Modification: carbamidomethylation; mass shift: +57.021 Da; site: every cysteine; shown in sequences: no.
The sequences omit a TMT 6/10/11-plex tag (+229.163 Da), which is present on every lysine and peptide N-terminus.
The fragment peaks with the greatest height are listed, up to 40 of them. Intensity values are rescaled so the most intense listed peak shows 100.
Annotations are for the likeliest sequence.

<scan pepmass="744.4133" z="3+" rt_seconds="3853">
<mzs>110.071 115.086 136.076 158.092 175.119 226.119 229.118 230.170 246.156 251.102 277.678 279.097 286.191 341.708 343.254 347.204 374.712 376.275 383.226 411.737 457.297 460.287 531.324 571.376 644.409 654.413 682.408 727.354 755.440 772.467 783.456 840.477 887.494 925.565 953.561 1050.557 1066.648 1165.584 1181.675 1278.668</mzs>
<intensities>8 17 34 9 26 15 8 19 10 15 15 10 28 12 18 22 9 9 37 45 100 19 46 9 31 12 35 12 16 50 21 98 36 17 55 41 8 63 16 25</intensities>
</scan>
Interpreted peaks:
175.119 → y1 +R
246.156 → y2 +A
347.204 → y3 +T
460.287 → y4 +L
531.324 → y5 +A
644.409 → y6 +L
772.467 → y7 +Q
887.494 → y8 +D
1050.557 → y9 +Y
1165.584 → y10 +D
1278.668 → y11 +I
343.254 → b1 +L
457.297 → b2 +N
682.408 → b4 +PQ
783.456 → b5 +T
840.477 → b6 +G
953.561 → b7 +L
1066.648 → b8 +I
1181.675 → b9 +D
158.092 → y1-NH3
755.440 → y7-NH3
654.413 → a4
925.565 → a7
226.119 → PQ internal
229.118 → ID internal
251.102 → DY-CO internal
279.097 → DY internal
136.076 → Y immonium
230.170 → intact tag
ID: LNPQTGLIDYDQLALTAR (near certain, 99%)
PTMs: only the fixed ones | Precursor error: +0.9 ppm | Intensity explained: 81% | Cleavages seen: 16 of 17 | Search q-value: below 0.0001 | Protein's organism: Mus musculus | Residues the ladder does not order: P3-Q4

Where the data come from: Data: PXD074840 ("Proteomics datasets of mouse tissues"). The sample was sourced from Mus musculus. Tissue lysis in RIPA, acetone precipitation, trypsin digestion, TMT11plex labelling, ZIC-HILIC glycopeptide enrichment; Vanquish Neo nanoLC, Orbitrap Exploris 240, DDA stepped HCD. Sample details: strain: C57BL/6N; sex: male and female mixed in TMT set. Proteolysis: trypsin. The spectra come from Orbitrap Exploris 240, and fragmentation was by HCD.